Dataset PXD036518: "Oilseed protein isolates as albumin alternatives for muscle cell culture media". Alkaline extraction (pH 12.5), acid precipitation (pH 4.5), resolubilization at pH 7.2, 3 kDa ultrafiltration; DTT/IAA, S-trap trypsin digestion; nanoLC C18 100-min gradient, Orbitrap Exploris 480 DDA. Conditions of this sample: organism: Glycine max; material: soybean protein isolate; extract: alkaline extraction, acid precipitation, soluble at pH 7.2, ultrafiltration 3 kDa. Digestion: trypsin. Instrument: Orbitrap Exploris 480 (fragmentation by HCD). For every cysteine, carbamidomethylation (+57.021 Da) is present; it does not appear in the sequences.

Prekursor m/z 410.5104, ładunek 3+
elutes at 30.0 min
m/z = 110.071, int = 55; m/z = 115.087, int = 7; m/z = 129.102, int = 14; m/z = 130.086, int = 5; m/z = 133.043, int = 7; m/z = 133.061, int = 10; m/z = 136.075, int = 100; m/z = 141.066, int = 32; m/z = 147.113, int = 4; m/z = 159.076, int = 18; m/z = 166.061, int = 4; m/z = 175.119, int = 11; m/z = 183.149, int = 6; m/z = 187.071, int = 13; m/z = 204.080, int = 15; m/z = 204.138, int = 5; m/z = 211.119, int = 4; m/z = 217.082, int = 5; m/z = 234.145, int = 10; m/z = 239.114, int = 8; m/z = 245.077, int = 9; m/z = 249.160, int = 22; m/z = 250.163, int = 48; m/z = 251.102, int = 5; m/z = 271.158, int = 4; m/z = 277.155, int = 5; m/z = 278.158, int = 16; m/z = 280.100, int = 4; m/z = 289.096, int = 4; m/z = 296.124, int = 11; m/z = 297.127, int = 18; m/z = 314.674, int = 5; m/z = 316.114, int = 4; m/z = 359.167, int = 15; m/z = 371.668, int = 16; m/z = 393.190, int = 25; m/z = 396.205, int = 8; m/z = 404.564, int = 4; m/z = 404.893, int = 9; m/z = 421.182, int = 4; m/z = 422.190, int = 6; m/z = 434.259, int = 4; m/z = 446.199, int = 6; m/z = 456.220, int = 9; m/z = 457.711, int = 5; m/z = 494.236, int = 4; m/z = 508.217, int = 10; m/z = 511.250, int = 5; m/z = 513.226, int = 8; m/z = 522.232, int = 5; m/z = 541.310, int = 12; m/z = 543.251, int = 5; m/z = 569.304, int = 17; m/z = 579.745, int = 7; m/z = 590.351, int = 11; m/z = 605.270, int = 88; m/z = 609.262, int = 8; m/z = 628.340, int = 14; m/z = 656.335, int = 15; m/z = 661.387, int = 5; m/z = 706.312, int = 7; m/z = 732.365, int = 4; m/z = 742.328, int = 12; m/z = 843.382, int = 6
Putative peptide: ADEATHPDSMR (99%)
Calculated monoisotopic mass: 1228.5142 Da
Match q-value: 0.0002
Measured neutral mass: 1228.509 Da
Peak assignments: 110.071 is imm(H), 159.076 is a2, 175.119 is y1, 187.071 is b2, 316.114 is b3, 371.668 is y6++, 393.190 is y3, 422.190 is y7++, 457.711 is y8++, 508.217 is y4, 513.226 is y9-H2O++, 522.232 is y9++, 579.745 is y10++, 605.270 is y5, 742.328 is y6, 843.382 is y7
Likely also present: CAGVTVSK, 2+, precursor 411.21. Ions: 147.113 is y1, 234.145 is y2, 289.096 is b3, 434.259 is y4, 590.351 is y6, 661.387 is y7